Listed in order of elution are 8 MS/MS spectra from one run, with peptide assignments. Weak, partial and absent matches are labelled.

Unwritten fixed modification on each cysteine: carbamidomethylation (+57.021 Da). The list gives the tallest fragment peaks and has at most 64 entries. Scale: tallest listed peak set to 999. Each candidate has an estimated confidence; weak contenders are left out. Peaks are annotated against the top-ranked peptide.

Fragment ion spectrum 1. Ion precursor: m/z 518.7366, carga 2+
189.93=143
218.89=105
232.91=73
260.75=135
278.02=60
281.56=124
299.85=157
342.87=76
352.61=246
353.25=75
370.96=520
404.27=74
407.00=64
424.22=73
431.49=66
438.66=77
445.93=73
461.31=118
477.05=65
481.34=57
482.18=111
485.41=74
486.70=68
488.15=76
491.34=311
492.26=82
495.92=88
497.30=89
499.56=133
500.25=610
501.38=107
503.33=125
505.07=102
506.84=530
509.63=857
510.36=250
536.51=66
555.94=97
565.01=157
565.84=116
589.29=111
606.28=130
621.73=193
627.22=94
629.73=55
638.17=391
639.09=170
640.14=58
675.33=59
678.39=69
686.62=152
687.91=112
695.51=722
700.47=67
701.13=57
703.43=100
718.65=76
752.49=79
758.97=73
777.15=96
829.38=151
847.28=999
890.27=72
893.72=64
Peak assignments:
488.15 y4
589.29 y5
847.28 y7
424.22 y7^2+
189.93 b1
777.15 b6
890.27 b7
700.47 y6-H2O
829.38 y7-H2O
509.63 prec-H2O^2+
Possible peptides:
1. (ac)-M(ox)EETNNIK | likely
Precursor neutral mass: 1035.459 Da

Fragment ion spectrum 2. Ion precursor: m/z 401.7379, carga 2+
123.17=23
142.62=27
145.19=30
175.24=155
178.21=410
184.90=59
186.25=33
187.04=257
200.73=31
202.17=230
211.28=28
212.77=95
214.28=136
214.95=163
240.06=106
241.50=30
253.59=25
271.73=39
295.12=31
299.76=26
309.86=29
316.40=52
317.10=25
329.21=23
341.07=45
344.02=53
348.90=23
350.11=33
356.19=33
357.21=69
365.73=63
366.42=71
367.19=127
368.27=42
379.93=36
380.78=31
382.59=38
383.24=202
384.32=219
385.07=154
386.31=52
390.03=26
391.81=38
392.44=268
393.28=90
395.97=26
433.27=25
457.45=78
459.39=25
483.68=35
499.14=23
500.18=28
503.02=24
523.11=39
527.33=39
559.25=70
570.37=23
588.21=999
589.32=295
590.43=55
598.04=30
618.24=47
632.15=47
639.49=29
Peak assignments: -
Possible peptides: no confident match
Precursor neutral mass: 801.461 Da

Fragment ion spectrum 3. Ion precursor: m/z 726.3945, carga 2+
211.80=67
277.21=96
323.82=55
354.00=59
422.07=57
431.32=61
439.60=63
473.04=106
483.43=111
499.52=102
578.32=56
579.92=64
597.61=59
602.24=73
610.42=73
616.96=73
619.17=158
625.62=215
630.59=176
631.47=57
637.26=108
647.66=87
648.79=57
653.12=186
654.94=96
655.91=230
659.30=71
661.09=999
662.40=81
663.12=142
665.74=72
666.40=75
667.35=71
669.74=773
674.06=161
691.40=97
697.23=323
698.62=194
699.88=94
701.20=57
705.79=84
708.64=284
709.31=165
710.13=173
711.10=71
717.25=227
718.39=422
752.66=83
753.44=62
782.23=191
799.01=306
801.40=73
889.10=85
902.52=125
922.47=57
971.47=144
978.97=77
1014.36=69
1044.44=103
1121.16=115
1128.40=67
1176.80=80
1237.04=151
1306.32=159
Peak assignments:
801.40 y7
902.52 y8
669.74 y12^2+
277.21 b2
661.09 y12-H2O^2+
431.32 b4-H2O
922.47 a9
717.25 prec-H2O^2+
Possible peptides:
1. LYATTTTPTQINK | possible
Precursor neutral mass: 1450.774 Da

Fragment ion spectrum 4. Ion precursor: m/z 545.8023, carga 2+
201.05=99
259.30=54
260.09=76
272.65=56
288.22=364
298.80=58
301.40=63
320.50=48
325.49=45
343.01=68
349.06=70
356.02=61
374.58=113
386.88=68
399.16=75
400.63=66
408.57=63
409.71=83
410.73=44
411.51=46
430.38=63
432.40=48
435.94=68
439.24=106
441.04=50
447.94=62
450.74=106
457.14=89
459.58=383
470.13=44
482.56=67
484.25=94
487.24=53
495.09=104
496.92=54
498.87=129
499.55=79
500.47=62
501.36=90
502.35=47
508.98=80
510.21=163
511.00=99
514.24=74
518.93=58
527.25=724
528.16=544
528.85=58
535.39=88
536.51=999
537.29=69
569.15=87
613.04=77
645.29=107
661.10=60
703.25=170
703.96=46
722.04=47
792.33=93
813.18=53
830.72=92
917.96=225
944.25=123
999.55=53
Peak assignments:
430.38 y4
703.25 y6
459.58 y8^2+
944.25 b9
536.51 prec-H2O^2+
Possible peptides:
1. TASQCIGILK | likely
Precursor neutral mass: 1089.590 Da

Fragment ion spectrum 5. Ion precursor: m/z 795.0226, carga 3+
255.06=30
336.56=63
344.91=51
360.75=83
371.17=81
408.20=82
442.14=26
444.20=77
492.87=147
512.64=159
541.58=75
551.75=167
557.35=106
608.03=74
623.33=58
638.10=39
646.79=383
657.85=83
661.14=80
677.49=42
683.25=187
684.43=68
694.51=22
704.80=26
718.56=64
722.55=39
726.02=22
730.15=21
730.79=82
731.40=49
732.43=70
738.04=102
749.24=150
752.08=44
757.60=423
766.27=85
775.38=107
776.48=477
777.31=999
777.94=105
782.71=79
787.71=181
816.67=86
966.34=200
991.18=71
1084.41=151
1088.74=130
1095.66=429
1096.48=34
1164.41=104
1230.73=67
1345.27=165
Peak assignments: -
Possible peptides: none found
Precursor neutral mass: 2382.046 Da

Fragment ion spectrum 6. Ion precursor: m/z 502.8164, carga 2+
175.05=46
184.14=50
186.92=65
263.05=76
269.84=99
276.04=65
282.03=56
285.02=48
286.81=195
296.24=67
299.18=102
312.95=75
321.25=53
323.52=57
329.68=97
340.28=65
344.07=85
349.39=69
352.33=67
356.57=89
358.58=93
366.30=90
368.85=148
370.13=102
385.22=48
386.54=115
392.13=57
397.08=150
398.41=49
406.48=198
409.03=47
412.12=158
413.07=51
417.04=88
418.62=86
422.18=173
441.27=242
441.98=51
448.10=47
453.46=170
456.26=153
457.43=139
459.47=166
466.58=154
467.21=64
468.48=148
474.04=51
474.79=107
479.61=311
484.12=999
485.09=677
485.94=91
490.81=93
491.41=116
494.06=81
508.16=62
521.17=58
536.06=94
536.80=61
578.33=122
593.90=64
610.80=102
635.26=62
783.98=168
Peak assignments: -
Possible peptides: not identified
Precursor neutral mass: 1003.618 Da

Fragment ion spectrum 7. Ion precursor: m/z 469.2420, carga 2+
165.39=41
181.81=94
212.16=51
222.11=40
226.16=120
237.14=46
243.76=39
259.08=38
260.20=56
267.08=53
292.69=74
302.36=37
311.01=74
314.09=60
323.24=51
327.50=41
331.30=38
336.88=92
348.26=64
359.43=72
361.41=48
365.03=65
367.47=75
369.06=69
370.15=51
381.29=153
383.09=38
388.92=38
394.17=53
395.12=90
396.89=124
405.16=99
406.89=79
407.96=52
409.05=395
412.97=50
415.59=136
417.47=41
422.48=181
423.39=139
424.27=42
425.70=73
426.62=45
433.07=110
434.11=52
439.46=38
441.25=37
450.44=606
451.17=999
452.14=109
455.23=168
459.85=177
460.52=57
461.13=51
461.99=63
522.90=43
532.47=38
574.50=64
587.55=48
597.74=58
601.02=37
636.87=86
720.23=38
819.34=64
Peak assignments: -
Possible peptides: no confident match
Precursor neutral mass: 936.469 Da

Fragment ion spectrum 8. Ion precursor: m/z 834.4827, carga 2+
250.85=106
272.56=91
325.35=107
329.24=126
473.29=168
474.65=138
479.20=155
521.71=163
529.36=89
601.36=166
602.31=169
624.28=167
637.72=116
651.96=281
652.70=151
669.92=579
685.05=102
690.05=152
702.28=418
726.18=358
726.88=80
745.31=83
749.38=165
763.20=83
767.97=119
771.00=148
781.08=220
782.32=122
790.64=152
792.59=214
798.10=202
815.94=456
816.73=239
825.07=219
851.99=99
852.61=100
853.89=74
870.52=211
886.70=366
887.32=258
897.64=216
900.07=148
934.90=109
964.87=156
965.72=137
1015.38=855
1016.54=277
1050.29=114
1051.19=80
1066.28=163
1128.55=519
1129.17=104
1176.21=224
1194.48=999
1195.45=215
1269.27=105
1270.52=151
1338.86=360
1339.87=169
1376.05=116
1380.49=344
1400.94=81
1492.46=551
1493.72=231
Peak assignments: -
Possible peptides: unknown
Precursor neutral mass: 1666.951 Da

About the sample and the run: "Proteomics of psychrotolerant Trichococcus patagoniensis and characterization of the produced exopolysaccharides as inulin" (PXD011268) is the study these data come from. The sample was sourced from Trichococcus patagoniensis. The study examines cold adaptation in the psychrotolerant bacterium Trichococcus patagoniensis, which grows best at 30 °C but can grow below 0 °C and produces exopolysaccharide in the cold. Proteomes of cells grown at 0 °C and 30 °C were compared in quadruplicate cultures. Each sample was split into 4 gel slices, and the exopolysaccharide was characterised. Recorded for this sample: strain: DSM 18806T; material: cells; treatment: growth at 30 °C; extract: French press lysate, in-gel tryptic digest; fraction: gel slice d. Digested with trypsin. Measured on LTQ Orbitrap (CID). The fragment scans are low resolution (about ±0.5 m/z).